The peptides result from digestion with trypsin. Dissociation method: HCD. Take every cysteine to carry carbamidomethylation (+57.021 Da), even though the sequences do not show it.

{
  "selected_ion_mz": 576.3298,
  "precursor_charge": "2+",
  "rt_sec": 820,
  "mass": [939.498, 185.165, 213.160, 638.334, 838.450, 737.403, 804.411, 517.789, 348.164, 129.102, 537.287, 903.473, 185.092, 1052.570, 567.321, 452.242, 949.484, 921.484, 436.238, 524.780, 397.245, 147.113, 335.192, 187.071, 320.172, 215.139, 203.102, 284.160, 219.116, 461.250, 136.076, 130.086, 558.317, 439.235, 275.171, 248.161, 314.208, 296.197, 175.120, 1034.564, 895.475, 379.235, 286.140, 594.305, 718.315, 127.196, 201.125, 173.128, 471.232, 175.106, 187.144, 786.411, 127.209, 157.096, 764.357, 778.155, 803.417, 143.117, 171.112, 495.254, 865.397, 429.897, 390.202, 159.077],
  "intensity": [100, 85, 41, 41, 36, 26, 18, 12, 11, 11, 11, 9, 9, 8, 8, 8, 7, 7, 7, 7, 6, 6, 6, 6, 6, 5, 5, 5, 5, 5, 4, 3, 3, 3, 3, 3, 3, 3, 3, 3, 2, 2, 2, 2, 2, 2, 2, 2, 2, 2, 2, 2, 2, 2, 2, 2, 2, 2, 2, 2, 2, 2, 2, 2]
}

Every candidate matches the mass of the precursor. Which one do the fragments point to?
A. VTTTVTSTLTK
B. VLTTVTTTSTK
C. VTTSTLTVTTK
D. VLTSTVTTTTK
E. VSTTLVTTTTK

VLTTVTTTSTK, choice B. Matches among the b and y ions: 5 for A, 11 for B, 5 for C, 7 for D and 3 for E.

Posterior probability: 99%
Assigned peaks: 939.498 = y9 | 185.165 = a2 | 213.160 = b2 | 638.334 = y6 | 838.450 = y8 | 737.403 = y7 | 517.789 = y10-H2O²⁺ | 129.102 = y1-H2O | 537.287 = y5 | 185.092 = TT-H2O internal | 567.321 = precursor-H2O²⁺ | 921.484 = y9-H2O | 436.238 = y4 | 397.245 = b4-H2O | 147.113 = y1 | 335.192 = y3 | 215.139 = LT internal | 203.102 = TT internal | 461.250 = y9-H2O²⁺ | 130.086 = y1-NH3 | 248.161 = y2 | 314.208 = b3 | 296.197 = b3-H2O | 1034.564 = y10-H2O | 201.125 = TV internal | 173.128 = TV-CO internal | 175.106 = TT-CO internal | 187.144 = LT-CO internal